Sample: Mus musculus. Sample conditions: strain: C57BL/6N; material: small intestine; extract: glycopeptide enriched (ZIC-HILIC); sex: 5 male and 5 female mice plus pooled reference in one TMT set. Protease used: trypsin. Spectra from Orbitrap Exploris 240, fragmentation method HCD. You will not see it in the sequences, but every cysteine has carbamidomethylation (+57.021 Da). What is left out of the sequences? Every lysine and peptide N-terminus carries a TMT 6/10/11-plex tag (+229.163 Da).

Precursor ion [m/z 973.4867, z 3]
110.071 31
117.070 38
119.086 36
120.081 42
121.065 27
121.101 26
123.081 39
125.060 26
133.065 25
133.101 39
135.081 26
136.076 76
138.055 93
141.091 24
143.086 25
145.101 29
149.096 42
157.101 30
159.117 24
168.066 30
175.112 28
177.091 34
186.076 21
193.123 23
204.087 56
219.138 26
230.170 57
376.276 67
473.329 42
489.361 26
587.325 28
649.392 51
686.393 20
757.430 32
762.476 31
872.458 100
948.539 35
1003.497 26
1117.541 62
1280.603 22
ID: LEDVADMNYFSVNNEGEICIK, confident, 99%
Modified residues: only the fixed ones; Elemental formula: C121[13C]8H202N28[15N]2O42S2; Error: +4.8 ppm; Matched intensity: 45%; Backbone bonds with an ion: 12 of 20; Protein: Long-chain-fatty-acid--CoA ligase 5 (Acsl5, Q8JZR0); Position in protein: 476-496; Species: Mus musculus
Ions assigned:
110.071 31 unknown
117.070 38 unknown
119.086 36 unknown
120.081 42 imm F
121.065 27 unknown
121.101 26 unknown
123.081 39 unknown
125.060 26 unknown
133.065 25 unknown
133.101 39 unknown
135.081 26 unknown
136.076 76 imm Y
138.055 93 unknown
141.091 24 unknown
143.086 25 unknown
145.101 29 unknown
149.096 42 unknown
157.101 30 unknown
159.117 24 unknown
168.066 30 unknown
175.112 28 unknown
177.091 34 unknown
186.076 21 unknown
193.123 23 unknown
204.087 56 unknown
219.138 26 unknown
230.170 57 tag ion
376.276 67 y1
473.329 42 unknown
489.361 26 y2
587.325 28 b3
649.392 51 y3
686.393 20 b4
757.430 32 b5
762.476 31 y4
872.458 100 b6
948.539 35 y6
1003.497 26 b7
1117.541 62 b8
1280.603 22 b9